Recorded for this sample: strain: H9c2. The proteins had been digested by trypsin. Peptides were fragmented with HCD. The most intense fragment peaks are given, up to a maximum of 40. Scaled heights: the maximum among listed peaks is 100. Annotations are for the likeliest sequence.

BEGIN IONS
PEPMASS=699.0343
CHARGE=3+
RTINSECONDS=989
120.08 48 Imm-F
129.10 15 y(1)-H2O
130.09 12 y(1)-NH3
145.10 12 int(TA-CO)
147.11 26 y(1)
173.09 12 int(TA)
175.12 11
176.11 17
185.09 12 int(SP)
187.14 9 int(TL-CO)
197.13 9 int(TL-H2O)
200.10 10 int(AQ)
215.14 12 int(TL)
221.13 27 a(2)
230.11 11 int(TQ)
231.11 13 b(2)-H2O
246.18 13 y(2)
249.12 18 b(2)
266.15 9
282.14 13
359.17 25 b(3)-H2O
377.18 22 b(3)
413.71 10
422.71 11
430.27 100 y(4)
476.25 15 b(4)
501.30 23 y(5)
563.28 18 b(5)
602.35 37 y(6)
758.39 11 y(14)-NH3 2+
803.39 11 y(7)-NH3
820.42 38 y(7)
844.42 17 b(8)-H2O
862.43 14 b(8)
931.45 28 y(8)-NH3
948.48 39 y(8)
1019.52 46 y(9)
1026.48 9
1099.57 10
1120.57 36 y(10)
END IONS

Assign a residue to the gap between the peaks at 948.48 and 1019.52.
Taking the difference yields 71.04, in agreement with alanine (A), residue mass 71.04.

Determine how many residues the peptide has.
Its length is 19 residues.

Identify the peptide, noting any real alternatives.
FTQVSPTTLTAQW(diox)TAPSVK
Certainty: probable

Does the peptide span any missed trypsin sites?
None.

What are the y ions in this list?
y1, y2, y4, y5, y6, y7, y8, y9 and y10.

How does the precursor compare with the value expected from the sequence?
The expected m/z is 699.0284, making the error +8.5 ppm.